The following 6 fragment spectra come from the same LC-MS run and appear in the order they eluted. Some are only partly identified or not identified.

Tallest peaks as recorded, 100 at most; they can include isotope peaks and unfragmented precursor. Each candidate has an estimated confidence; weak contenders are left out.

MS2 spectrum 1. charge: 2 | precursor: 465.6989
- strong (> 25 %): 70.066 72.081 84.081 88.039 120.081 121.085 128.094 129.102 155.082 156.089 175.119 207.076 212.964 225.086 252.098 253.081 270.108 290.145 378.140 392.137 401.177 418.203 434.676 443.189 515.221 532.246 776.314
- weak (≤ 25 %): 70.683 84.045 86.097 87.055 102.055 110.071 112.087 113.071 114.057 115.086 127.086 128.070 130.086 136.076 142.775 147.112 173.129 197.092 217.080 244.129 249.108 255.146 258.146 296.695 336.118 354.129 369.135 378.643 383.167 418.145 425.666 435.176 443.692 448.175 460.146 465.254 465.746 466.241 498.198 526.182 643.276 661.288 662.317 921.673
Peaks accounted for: 175.119 = y1 +R, 418.203 = y4 +EGG, 532.246 = y6 +GG, 661.288 = y7 +E, 270.108 = b3 +DPG, 401.177 = y4-17, 515.221 = y6-17, 643.276 = y7-18, 252.098 = b3-18, 88.039 = a1, 70.066 = imm(P), 84.045 = imm(E-18), 102.055 = imm(E), 112.087 = imm(R-17)
Best candidate: DPGEGGEGGR 0.65; alternatively anything else 0.35
Observed mass: 929.383 Da

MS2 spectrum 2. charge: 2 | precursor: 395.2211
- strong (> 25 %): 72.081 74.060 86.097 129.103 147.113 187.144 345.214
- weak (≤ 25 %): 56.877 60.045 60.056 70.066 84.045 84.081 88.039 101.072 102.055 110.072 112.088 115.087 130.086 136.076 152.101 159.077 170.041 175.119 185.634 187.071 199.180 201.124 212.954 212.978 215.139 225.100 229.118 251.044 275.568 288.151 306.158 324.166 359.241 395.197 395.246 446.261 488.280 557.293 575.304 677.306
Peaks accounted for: 147.113 = y1 +K, 345.214 = y3 +TP, 446.261 = y4 +T, 575.304 = y5 +E, 215.139 = b2 +TL, 129.103 = y1-18, 130.086 = y1-17, 557.293 = y5-18, 74.060 = a1, 187.144 = a2, 70.066 = imm(P), 84.045 = imm(E-18), 84.081 = imm(K-17), 86.097 = imm(L/I), 102.055 = imm(E)
Best candidate: TLETTPK 0.65; alternatively anything else 0.35
Observed mass: 788.428 Da

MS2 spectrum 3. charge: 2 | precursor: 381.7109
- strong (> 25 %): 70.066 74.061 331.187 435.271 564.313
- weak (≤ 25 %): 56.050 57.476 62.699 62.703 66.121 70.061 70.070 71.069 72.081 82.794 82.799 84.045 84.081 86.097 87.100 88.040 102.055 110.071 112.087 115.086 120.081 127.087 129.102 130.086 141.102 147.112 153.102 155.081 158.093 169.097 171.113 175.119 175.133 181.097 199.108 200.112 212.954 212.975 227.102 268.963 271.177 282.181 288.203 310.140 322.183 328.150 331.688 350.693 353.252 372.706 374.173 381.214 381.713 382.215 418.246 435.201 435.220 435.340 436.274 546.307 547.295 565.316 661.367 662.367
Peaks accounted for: -
Best candidate: none found
Observed mass: 761.407 Da

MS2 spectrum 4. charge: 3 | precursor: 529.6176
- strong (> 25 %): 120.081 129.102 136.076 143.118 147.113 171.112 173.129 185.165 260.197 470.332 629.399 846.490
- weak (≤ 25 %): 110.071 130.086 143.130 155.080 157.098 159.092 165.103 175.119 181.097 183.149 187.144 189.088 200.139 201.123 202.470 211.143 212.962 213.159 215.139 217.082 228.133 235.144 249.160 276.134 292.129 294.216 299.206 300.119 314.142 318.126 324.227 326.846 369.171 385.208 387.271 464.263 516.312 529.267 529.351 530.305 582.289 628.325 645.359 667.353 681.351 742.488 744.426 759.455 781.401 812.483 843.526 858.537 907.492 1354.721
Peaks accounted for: -
Best candidate: not identified
Observed mass: 1585.831 Da

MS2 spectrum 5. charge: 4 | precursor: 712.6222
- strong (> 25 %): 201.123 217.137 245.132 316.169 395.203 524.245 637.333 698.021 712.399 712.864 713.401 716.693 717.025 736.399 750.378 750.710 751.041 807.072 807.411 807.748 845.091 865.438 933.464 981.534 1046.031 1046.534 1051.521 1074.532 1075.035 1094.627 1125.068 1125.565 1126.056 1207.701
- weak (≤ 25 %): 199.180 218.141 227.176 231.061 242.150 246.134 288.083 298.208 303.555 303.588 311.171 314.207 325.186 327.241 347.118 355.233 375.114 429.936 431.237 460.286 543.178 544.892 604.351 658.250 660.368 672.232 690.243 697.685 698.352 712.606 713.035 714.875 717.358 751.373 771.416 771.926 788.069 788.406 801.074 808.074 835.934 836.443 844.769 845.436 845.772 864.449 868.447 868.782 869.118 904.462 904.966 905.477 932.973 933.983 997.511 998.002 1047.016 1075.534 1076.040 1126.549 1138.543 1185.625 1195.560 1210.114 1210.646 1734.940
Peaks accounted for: 460.286 = y4, 660.368 = y6 +AE, 395.203 = y7^2 +E, 1185.625 = y11, 714.875 = y13^2 +SR, 771.416 = y14^2 +L, 835.934 = y15^2 +E, 904.462 = y16^2 +H, 932.973 = y17^2 +G, 997.511 = y18^2 +E, 1046.031 = y19^2 +P, 697.685 = y19^3, 1074.532 = y20^2 +G, 716.693 = y20^3, 1125.068 = y21^2 +T, 750.378 = y21^3, 788.069 = y22^3 +I, 1210.114 = y23^2 +G, 807.072 = y23^3, 844.769 = y24^3 +L, 868.447 = y25^3 +A, 245.132 = b2 +ML, 316.169 = b3 +A, 217.137 = a2, 201.123 = internal-LS, 242.150 = internal-ALG, 355.233 = internal-LALG, 218.141 = a2 isotope, 246.134 = b2 isotope, 698.021 = y19^3 isotope, 698.352 = y19^3 2nd isotope, 717.025 = y20^3 isotope, 717.358 = y20^3 2nd isotope, 750.710 = y21^3 isotope, 751.041 = y21^3 2nd isotope, 751.373 = y21^3 3rd isotope, 788.406 = y22^3 isotope, 807.411 = y23^3 isotope, 807.748 = y23^3 2nd isotope, 836.443 = y15^2 isotope, 868.782 = y25^3 isotope, 869.118 = y25^3 2nd isotope, 904.966 = y16^2 isotope, 1046.534 = y19^2 isotope, 1075.035 = y20^2 isotope, 1075.534 = y20^2 2nd isotope, 1076.040 = y20^2 3rd isotope, 1125.565 = y21^2 isotope
Best candidate: MLALGITGPEGHELSRPEAVEAEATLR 0.99
PTMs: none
Observed mass: 2846.460 Da
Stretches of unproven order: M1-L2, S15-R16, P17-V20, A22-E23, A24-R27
Likely co-fragmented peptide: DDGSWEVIEGYR/2 at m/z 713.32, with 231.061 = b2, 288.083 = b3, 375.114 = b4, 524.245 = y4, 637.333 = y5, 736.399 = y6, 865.438 = y7, 1051.521 = y8, 1138.543 = y9

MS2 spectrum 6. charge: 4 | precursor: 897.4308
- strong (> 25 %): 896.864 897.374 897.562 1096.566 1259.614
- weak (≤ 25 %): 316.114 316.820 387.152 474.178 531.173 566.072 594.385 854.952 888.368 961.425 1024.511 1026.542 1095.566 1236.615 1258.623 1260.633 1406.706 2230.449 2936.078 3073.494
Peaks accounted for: -
Best candidate: none found
Observed mass: 3585.694 Da

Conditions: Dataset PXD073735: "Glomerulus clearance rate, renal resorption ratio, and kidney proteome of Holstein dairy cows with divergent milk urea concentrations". Taxon: Bos taurus. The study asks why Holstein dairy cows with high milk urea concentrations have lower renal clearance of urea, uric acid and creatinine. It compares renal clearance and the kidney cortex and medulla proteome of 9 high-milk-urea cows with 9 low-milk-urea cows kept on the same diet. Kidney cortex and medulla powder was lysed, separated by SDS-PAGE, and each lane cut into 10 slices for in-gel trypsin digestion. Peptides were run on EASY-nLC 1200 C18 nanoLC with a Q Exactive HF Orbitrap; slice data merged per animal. Recorded for this sample: strain: German Holstein; material: kidney cortex and medulla; medium: total mixed ration, 15% crude protein. Enzymatic digestion was performed using trypsin. The instrument in this experiment was Q Exactive HF.